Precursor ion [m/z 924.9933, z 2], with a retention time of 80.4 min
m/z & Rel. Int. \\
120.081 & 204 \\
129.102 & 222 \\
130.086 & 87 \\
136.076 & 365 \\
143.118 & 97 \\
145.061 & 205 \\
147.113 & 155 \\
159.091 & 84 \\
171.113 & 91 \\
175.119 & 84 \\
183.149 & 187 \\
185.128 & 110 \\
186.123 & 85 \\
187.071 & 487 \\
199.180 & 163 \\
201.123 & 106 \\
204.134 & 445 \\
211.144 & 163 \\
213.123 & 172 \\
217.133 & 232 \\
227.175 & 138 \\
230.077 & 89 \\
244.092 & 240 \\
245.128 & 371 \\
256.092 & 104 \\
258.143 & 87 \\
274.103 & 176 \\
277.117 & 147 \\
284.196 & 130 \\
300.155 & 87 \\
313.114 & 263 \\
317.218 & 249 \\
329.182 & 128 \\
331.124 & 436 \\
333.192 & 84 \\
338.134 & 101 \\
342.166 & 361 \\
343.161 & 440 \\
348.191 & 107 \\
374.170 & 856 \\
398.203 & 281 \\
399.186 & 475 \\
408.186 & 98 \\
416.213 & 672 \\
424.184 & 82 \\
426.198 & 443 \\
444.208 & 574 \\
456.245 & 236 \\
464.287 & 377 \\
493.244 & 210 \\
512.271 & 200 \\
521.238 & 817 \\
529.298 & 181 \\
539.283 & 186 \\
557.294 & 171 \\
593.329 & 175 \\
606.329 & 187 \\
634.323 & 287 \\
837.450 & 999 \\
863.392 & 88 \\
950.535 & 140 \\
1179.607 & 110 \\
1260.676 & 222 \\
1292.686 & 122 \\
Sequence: SGEGLIINDIPFEFIGK (prob. 0.99)
Error: +2.8 ppm
Bond coverage: 13 of 16
Source protein: RCK N-terminal domain-containing protein (TDE_2438, Q73JP4)
Protein positions: 306-322
Species: Treponema denticola
Observed mass: 1847.972 Da
Order not fixed by the main ion series: S1-G2, N8-D9, P11-F12
Peak labels: 837.450 is y7, 374.170 is internal-PFE, 521.238 is internal-PFEF, 416.213 is a5, 444.208 is b5, 204.134 is y2, 426.198 is b5-H2O, 343.161 is internal-IND, 331.124 is b4, 464.287 is y4, 634.323 is internal-PFEFI, 313.114 is b4-H2O, 317.218 is y3, 244.092 is internal-GEG, 456.245 is internal-IIND, 129.102 is y1-H2O, 145.061 is b2, 120.081 is imm(F), 539.283 is b6-H2O, 529.298 is a6, 274.103 is b3, 593.329 is y5, 557.294 is b6, 147.113 is y1, 950.535 is y8, 284.196 is internal-GLI, 1292.686 is y11, 1179.607 is y10, 256.092 is b3-H2O, 130.086 is y1-NH3, 300.155 is internal-EGL, 186.123 is y2-H2O, 424.184 is internal-FEF

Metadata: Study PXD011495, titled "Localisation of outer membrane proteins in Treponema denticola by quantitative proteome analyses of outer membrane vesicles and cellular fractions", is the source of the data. This sample is of Treponema denticola ATCC 35405 origin. Sample conditions: strain: ATCC 35405. Protein cleavage by trypsin. Instrument | Q Exactive.